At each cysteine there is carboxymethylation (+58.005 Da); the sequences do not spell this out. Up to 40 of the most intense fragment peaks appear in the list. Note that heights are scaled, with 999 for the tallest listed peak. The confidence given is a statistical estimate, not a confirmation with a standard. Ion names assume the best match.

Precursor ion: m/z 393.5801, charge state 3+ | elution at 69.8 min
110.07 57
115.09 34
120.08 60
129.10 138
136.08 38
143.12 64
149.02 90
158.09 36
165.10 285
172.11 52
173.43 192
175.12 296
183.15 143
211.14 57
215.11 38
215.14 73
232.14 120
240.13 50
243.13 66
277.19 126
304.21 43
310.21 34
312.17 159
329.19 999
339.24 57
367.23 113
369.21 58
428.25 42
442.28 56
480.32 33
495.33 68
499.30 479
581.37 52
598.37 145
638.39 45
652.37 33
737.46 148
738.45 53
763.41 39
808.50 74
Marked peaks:
158.09 → y(1)-NH3
165.10 → y(3)²⁺
175.12 → y(1)
183.15 → int(PI-CO)
211.14 → int(PI)
215.11 → y(2)-NH3
215.14 → a(2)
232.14 → y(2)
243.13 → b(2)
310.21 → int(PIV)
312.17 → y(3)-NH3
329.19 → y(3)
339.24 → int(KPI)
367.23 → int(PIVG)
442.28 → y(4)
480.32 → int(PIVGI)
499.30 → y(5)
581.37 → b(5)
598.37 → y(6)
737.46 → b(7)
808.50 → y(8)
Matches:
1. LEKPIVGIPGR - 0.99
Modified residues: none; Molecular formula: C54H95N15O14; Precursor mass error: +0.2 ppm; Matched intensity: 73%; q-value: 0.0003; Source protein: Copine-8 (Cpne8, Q9DC53); Location: 144-154; Residues whose order the peaks leave open: L1-E2, P4-I5

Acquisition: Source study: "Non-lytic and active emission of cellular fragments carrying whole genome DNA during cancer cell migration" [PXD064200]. The sample is from Mus musculus. EV proteins from 200 ml conditioned medium; 20 µg in-gel stacking, DTT reduction, alkylation, trypsin; C18 nanoLC 3 h gradient; Orbitrap Fusion DDA, MS1 120k, HCD 15k, top speed. Protease: trypsin. Instrument of acquisition: Orbitrap Fusion.